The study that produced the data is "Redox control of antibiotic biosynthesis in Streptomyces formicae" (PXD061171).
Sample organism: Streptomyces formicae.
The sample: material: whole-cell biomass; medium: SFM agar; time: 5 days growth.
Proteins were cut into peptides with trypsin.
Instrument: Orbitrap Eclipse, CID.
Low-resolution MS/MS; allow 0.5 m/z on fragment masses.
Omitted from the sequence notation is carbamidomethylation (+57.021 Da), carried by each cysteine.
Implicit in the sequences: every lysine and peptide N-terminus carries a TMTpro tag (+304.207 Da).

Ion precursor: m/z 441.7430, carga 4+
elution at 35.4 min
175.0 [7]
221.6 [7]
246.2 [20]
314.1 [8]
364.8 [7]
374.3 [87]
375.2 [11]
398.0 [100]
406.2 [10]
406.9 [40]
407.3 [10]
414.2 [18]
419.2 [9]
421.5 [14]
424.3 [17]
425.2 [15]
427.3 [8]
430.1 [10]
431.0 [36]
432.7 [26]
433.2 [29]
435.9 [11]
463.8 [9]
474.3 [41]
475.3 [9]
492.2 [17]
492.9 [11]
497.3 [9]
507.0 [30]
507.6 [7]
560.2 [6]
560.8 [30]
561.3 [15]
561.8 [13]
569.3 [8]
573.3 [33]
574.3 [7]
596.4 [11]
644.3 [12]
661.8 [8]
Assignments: [(175.0, "y1+ +R"), (246.2, "y2+ +A"), (375.2, "y3+ +E"), (474.3, "y4+ +V"), (573.3, "y5+ +V"), (644.3, "y6+ +A"), (569.3, "y10++"), (661.8, "y12++ +GQ"), (221.6, "b1++ +H"), (492.2, "b6++"), (560.8, "b7++ +H"), (374.3, "b7+++"), (596.4, "b8++ +A"), (398.0, "b8+++"), (431.0, "b9+++ +V"), (507.0, "b11+++ +VE"), (414.2, "a1+"), (475.3, "y4+ M+1"), (574.3, "y5+ M+1")]
Best hit: HGQQVEHAVVEAR [secure]
Theoretical neutral mass: 1762.9399 Da; Mass error: +1.7 ppm; Neutral mass: 1762.943 Da